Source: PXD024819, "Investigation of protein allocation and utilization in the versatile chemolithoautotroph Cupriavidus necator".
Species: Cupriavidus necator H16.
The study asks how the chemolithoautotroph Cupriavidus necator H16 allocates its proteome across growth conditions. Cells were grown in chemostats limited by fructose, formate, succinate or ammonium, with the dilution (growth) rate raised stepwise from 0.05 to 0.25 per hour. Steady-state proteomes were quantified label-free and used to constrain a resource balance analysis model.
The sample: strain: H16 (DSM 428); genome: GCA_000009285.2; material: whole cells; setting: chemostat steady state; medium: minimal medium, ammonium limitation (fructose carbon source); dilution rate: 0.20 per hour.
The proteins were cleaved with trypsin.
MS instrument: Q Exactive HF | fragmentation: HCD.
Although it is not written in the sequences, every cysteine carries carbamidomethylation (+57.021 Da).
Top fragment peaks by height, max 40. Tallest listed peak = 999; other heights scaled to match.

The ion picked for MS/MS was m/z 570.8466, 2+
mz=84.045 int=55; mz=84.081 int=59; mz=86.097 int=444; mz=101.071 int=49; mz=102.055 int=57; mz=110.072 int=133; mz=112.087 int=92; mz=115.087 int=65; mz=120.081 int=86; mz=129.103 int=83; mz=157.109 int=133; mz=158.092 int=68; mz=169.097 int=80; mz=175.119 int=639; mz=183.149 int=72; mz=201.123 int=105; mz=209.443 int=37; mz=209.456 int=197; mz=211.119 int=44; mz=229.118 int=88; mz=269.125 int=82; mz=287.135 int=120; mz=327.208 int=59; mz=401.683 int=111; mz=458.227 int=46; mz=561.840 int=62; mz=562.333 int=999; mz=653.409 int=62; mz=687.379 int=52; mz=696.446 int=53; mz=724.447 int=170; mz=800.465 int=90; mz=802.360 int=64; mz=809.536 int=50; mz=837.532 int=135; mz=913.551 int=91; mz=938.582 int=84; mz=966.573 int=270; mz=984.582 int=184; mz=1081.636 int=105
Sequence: RAIIQAAIER (99%)
Mods: none; Theoretical neutral mass: 1139.6775 Da; Error: +1.0 ppm; Matched intensity: 73%; Protein: Electron transport complex subunit RsxB (rnfB, Q0KCI2); Observed mass: 1139.679 Da; Residues whose order the peaks leave open: Q5-A6
Labelled peaks: 562.333 p-NH3++; 175.119 y1+; 86.097 L/I immonium; 966.573 b9+; 984.582 y9+; 724.447 b7+; 837.532 b8+; 157.109 y1-H2O+; 287.135 y2-NH3+; 112.087 R-NH3 immonium; 913.551 y8+; 800.465 y7+; 938.582 a9+; 158.092 y1-NH3+; 561.840 p-H2O++; 653.409 b6+; 327.208 b6++; 102.055 E immonium; 84.045 E-H2O immonium; 687.379 y6+; 809.536 a8+; 101.071 Q immonium; 211.119 b2-NH3+